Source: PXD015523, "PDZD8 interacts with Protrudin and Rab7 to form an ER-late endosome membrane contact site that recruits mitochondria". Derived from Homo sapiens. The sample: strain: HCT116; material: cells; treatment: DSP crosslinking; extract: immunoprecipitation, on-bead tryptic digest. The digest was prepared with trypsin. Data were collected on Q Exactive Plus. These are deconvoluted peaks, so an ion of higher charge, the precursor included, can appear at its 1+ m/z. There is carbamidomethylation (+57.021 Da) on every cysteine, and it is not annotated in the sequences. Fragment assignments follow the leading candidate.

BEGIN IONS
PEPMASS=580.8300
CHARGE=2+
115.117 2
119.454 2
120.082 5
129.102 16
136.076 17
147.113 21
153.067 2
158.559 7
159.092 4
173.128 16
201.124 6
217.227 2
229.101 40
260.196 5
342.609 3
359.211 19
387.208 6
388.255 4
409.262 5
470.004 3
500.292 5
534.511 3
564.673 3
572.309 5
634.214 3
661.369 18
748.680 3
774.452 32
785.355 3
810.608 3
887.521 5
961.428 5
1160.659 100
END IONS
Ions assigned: y1-H2O (129.10), y1 (147.11), y2 (260.20), a3 (359.21), b3 (387.21), b4 (500.29), p-NH3²⁺ (572.31), y5 (661.37), y6 (774.45), p (1160.66)
Ranking:
1. LCILCQILK (confidence 99%)
Mods: only the fixed ones | Molecular formula: C51H93N13O13S2 | Error: -0.2 ppm | Share of listed intensity explained: 60% | Bonds covered: 4 of 8 | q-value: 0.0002 | Source protein: Spatacsin (SPG11, Q96JI7) | Taxon: Homo sapiens | Precursor neutral mass: 1159.645 Da